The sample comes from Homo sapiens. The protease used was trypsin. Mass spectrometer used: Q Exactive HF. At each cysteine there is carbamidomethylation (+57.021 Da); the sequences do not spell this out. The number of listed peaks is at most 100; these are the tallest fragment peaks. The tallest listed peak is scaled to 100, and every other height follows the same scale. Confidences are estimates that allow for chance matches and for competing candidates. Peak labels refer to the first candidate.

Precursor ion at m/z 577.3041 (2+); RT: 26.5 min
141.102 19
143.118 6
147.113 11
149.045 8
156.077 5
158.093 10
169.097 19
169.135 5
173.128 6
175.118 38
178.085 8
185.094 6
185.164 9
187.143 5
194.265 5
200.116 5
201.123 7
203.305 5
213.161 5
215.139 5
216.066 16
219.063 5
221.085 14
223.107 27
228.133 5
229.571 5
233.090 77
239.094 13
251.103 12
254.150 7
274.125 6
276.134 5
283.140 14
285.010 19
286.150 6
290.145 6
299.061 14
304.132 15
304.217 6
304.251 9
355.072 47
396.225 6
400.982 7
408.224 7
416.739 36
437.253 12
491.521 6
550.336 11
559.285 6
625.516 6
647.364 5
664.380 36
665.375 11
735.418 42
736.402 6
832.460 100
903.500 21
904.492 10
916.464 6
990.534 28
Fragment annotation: 175.118 = y_1 +R, 437.253 = y_3 +YV, 550.336 = y_4 +L, 664.380 = y_5 +N, 735.418 = y_6 +A, 832.460 = y_7 +P, 416.739 = y_7++, 903.500 = y_8 +A, 990.534 = y_9 +S, 251.103 = b_2 +YS, 158.093 = y_1-NH3, 647.364 = y_5-NH3, 408.224 = y_7-NH3++, 233.090 = b_2-H2O, 304.132 = b_3-H2O, 223.107 = a_2, 141.102 = internal AP-CO, 169.097 = internal AP, 228.133 = internal NL, 283.140 = internal PAN, 396.225 = internal PANL, 559.285 = internal PANLY
Hits:
1. YSAPANLYVR - confident, 99%
Calculated monoisotopic mass: 1152.5928 Da
Error: +0.8 ppm
Explained intensity: 62%
Cleavages seen: 8 of 9
Neutral mass: 1152.594 Da